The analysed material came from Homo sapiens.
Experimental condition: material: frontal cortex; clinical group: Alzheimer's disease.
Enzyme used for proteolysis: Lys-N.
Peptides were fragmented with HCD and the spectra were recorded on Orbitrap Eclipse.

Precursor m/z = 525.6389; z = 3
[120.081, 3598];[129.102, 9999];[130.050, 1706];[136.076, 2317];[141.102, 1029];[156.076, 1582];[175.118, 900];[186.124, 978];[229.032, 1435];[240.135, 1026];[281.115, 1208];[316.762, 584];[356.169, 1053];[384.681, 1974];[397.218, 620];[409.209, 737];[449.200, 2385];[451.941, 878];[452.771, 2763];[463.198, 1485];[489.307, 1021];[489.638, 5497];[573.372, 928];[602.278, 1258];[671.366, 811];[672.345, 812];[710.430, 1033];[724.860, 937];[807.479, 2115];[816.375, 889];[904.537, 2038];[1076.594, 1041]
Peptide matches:
1) KADLATAPPHVTVVR, 0.90
PTMs: none | Molecular formula: C70H119N21O20 | Calculated monoisotopic mass: 1573.8940 Da | Precursor error: +0.5 ppm | Matched intensity: 19% | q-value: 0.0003 | Precursor neutral mass: 1573.895 Da | Stretches of unproven order: K1-A7, V11-V14
Annotation: y1 at 175.118, y5 at 573.372, y6 at 710.430, y7 at 807.479, y8 at 904.537, y8(2+) at 452.771, b7 at 671.366